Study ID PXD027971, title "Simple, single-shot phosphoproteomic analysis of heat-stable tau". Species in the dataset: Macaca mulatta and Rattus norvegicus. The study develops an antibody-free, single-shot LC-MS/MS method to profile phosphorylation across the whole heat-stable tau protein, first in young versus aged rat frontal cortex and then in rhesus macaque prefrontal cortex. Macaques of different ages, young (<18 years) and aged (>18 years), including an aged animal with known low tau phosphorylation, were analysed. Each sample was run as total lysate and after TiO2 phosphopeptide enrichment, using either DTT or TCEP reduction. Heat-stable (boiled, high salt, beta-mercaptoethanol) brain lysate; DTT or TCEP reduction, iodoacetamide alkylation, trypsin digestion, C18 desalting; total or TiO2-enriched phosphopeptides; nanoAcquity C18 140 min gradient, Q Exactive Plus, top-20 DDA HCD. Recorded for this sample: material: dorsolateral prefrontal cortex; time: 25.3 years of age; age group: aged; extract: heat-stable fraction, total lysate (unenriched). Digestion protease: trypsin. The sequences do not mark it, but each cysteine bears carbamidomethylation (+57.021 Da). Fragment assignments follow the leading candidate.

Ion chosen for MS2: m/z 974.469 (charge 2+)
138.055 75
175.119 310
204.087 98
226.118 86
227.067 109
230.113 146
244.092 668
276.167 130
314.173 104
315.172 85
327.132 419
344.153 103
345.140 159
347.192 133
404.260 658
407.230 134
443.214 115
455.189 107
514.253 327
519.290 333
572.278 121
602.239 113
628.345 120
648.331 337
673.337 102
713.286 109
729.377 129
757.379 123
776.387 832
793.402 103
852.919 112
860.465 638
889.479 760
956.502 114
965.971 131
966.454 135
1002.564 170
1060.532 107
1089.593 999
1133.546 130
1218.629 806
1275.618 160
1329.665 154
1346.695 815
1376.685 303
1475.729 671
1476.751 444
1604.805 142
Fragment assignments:
mz,ion
175.12,y1
227.07,b2-NH3
230.11,int. QT
244.09,b2
276.17,y2
327.13,b3-H2O
345.14,b3
404.26,y3
455.19,b4-H2O
519.29,y4
602.24,b5
648.33,y5
713.29,b6-NH3
729.38,y12-H2O^2+
776.39,y6
793.40,y13-H2O^2+
852.92,y14^2+
889.48,y7
965.97,prec-NH3^2+
1002.56,y8
1089.59,y9
1218.63,y10
1329.67,y11-NH3
1346.70,y11
1475.73,y12
First choice: DQTQEQESLLQEDKTR, near certain
Modified residues: none
Theoretical neutral mass: 1946.9181 Da
Intensity explained: 70%
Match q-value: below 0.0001